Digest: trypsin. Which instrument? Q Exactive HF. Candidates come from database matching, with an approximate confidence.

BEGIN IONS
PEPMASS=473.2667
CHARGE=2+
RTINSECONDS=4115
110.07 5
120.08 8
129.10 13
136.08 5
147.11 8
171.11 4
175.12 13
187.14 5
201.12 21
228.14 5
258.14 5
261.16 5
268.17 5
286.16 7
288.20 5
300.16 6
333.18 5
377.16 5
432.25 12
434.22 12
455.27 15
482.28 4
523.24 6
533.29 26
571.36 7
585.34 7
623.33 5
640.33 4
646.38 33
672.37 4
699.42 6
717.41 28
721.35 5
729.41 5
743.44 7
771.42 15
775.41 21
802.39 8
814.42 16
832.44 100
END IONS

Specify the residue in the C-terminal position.
R (arginine).

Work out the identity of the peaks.
y7 (832.44), y5 (646.38), y4 (533.29), y6 (775.41), y7-H2O (814.42), b7 (771.42), y1 (175.12), y3 (434.22), b3 (300.16), internal-VQ (228.14), b6-NH3 (623.33), b2 (171.11)

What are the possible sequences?
LGELVQMR
Reliability: 0.99

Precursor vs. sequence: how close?
From the calculated m/z, 473.2629, an error of +7.9 ppm follows.

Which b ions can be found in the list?
b2, b3 and b7.

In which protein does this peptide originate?
Histidine--tRNA ligase, cytoplasmic (TGVEG_280600, V4ZDJ3, Toxoplasma gondii), residues 955 to 962; number of other genes with the same peptide: 1.